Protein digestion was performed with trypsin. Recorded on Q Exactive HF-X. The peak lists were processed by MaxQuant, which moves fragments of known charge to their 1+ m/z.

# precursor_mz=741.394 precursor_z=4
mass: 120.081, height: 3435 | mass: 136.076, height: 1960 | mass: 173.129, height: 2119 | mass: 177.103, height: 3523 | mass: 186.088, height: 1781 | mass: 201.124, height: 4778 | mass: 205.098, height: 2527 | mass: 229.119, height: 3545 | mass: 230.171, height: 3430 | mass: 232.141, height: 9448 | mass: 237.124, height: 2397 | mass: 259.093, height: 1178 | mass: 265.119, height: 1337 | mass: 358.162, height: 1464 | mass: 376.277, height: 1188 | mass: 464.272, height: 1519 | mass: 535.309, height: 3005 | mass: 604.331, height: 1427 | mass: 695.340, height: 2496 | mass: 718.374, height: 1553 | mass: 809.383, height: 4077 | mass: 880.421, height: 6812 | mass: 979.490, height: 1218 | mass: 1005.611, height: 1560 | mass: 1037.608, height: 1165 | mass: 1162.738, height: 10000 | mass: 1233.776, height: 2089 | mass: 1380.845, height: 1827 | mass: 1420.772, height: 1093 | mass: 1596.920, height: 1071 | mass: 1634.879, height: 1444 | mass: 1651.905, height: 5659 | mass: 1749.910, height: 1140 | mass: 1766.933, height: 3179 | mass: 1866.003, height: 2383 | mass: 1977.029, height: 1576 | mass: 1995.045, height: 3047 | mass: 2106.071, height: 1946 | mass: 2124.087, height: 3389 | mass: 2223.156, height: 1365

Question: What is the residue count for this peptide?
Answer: Residues: 21.

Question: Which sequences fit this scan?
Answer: [TMT6plex]-YAAC[Carbamidomethyl]NAVGQMATDFAPGFQK[TMT6plex]K[TMT6plex]
Probability: 99%

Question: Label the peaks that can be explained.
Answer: 120.081 [imm(F)], 136.076 [imm(Y)], 230.171 [cleaved tag], 376.277 [y1], 464.272 [b2], 535.309 [b3], 695.340 [b4], 809.383 [b5], 880.421 [b6], 979.490 [b7], 1162.738 [y6], 1233.776 [y7], 1380.845 [y8], 1596.920 [y10]

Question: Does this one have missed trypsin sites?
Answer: 1 found, after K20.